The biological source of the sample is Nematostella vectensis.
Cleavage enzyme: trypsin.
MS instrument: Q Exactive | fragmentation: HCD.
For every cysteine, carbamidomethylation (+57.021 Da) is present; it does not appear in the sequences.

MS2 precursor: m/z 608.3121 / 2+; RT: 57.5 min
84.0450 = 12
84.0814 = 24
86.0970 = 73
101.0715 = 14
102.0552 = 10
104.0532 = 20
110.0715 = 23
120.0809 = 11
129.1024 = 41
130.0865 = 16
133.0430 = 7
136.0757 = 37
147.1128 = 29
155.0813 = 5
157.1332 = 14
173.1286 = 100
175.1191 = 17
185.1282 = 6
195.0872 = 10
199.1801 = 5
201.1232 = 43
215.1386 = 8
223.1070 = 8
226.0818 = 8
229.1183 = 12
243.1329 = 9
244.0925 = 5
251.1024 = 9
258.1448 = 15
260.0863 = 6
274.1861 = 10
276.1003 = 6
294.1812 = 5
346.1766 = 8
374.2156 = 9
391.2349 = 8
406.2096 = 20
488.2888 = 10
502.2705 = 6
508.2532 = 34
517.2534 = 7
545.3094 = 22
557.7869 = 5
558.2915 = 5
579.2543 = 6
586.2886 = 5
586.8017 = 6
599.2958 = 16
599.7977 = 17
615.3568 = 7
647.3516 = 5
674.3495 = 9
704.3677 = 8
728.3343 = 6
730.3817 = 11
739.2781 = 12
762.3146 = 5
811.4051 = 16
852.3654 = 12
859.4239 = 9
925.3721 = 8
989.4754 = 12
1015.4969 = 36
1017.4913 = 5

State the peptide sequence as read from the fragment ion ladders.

Precursor (2+) at m/z 608.3121: neutral mass 1214.610 Da.

y fragments, read from the C-terminus, starting with one water and one proton (19.018):
y1 147.1128: +128.0950 = K
y2 294.1812: +147.0684 = F
y3 391.2349: +97.0537 = P
y4 488.2888: +97.0539 = P
y5 545.3094: +57.0206 = G
y6 674.3495: +129.0401 = E
y7 811.4051: +137.0556 = H
y9 1015.4969: +204.0918 = a gap (could be F + G, in either order)
Last y ion to whole peptide (MH+): 200.12 = a gap (could be L/I + S, or T + V, in either order)

The b ladder begins at 1.007 (a proton) and is read from the N-terminus:
b2 201.1232: +200.1159 = a gap (could be L/I + S, or T + V, in either order)
b3 258.1448: +57.0216 = G
b? 728.3343: +470.1895 = an unread stretch

Across the two ladders, b 258.1448 to the complement of y 811.4051: 147.07 = F

So far the sequence reads [gap 200.1159]GFHEGPPFK, with masses in place of the unread parts.

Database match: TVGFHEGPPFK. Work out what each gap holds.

TV accounts for the 200.1159 gap (calc. 200.116).
Peptide mass: 1214.608 Da (calculated).

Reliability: 99%
Fragment matches:
* 84.0450 = imm(E-H2O)
* 84.0814 = imm(K-NH3)
* 102.0552 = imm(E)
* 110.0715 = imm(H)
* 120.0809 = imm(F)
* 129.1024 = y_1-H2O
* 130.0865 = y_1-NH3
* 147.1128 = y_1
* 155.0813 = internal GP
* 173.1286 = a_2
* 201.1232 = b_2
* 258.1448 = b_3
* 294.1812 = y_2
* 391.2349 = y_3
* 406.2096 = y_7++
* 488.2888 = y_4
* 508.2532 = y_9++
* 545.3094 = y_5
* 557.7869 = y_10++
* 558.2915 = y_10++ isotope
* 599.7977 = p-NH3++
* 674.3495 = y_6
* 728.3343 = b_7
* 811.4051 = y_7
* 1015.4969 = y_9